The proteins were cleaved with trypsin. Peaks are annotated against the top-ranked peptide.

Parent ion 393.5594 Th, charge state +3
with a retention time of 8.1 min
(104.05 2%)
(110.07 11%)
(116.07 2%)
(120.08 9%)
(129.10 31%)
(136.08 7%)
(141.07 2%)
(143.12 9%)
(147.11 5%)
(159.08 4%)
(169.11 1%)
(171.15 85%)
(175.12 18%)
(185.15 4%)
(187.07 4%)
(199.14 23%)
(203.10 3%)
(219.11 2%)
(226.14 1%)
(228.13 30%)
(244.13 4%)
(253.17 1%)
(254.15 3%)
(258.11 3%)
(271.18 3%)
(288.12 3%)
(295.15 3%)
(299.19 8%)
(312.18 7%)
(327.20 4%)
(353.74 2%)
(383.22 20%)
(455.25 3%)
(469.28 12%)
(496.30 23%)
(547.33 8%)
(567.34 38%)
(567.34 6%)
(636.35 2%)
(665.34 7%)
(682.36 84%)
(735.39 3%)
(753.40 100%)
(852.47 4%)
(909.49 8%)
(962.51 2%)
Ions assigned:
ion	m/z
y1	175.12
y2	312.18
y3	383.22
y4	496.30
y5	567.34
y6	682.36
y7	753.40
y8	852.47
y9	909.49
y9^2	455.25
b2	199.14
b4	327.20
y2-NH3	295.15
y6-NH3	665.34
internal AN(+0.98)	187.07
internal VAG	228.13
internal AN(+0.98)A	258.11
imm(H)	110.07
Match: VVAGVAN(+0.98)ALAHR
Est. probability: 0.99
Mods: deamidation on N7
Calculated monoisotopic mass: 1177.6568 Da
Precursor error: -0.3 ppm
Explained intensity: 63%
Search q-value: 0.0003
Measured neutral mass: 1177.656 Da
Order taken from the database: none